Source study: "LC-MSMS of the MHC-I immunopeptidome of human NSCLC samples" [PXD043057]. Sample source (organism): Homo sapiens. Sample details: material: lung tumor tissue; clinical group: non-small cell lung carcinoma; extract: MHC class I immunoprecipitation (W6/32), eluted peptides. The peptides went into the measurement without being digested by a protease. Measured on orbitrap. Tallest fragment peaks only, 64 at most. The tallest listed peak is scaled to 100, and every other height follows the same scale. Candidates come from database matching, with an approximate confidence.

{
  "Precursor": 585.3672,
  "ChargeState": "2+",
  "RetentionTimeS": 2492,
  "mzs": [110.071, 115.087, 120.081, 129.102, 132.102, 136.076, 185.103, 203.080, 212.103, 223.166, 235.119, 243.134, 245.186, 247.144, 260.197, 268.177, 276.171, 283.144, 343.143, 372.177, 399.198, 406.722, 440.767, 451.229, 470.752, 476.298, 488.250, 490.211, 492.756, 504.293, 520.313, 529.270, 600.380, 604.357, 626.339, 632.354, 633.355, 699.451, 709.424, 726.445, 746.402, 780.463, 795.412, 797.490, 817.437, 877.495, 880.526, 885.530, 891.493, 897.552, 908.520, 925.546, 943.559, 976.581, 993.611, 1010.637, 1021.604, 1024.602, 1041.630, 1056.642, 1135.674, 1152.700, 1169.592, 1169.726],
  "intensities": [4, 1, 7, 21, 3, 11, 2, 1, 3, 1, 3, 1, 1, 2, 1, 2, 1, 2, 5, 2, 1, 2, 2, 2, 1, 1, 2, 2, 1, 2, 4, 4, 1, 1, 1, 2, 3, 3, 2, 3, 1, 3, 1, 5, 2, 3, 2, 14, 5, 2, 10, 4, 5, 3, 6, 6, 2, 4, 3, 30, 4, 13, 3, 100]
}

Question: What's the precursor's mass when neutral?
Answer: Using (m/z − 1.00728) × 2, the mass is 1168.720 Da.

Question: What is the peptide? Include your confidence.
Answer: KRWVRAQLL (0.99)

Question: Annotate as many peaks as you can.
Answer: 132.102 -> y1, 245.186 -> y2, 268.177 -> b2-17, 600.380 -> y5, 699.451 -> y6, 709.424 -> b5-17, 726.445 -> b5, 780.463 -> b6-17, 797.490 -> b6, 885.530 -> y7, 897.552 -> a7, 908.520 -> b7-17, 925.546 -> b7, 1021.604 -> b8-17, 1024.602 -> y8-17, 1041.630 -> y8, 1169.726 -> p